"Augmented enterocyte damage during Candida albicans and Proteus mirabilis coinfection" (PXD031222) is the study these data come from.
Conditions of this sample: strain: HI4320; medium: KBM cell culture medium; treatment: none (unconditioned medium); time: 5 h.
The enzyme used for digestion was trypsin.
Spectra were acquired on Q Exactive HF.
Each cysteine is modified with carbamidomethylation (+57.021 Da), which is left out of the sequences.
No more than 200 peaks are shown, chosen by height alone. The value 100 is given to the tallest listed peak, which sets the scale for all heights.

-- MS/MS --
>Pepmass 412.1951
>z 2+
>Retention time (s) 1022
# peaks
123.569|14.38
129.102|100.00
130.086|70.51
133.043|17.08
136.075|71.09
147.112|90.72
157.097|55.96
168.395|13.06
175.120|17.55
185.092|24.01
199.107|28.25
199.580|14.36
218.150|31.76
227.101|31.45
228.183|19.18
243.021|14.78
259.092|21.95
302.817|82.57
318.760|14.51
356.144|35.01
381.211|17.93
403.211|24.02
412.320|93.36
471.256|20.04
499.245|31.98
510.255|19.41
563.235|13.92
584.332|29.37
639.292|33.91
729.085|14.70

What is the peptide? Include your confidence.
SPEEYAK
Chance of being right: 0.99

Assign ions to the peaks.
147.112,y1
218.150,y2
381.211,y3
510.255,y4
639.292,y5
185.092,b2
129.102,y1-H2O
130.086,y1-NH3
157.097,a2
199.107,int. PE-CO
227.101,int. PE
259.092,int. EE
356.144,int. PEE
136.075,imm(Y)

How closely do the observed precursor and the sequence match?
From the calculated m/z, 412.1953, an error of -0.4 ppm follows.

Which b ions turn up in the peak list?
b2.